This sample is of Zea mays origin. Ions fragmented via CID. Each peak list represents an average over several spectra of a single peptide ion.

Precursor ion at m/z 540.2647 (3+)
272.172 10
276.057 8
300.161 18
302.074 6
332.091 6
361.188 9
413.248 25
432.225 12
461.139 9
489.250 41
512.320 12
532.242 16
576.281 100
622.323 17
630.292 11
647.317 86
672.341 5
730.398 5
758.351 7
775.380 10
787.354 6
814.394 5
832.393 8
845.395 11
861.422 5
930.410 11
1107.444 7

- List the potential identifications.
  - LWLVC[+57.0215]DGQASGAWR [near certain]

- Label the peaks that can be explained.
  361.188 y2 | 432.225 y3 | 489.250 y4 | 576.281 y5 | 647.317 y6 | 775.380 y7 | 832.393 y8 | 1107.444 y10 | 300.161 b2 | 413.248 b3 | 512.320 b4 | 672.341 b5 | 787.354 b6 | 630.292 y6-17 | 758.351 y7-17 | 814.394 y8-18 | 930.410 y9-17 | 272.172 a2 | 276.057 C[+57.0215]D internal | 461.139 C[+57.0215]DGQ internal

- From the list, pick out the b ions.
  b2, b3, b4, b5 and b6.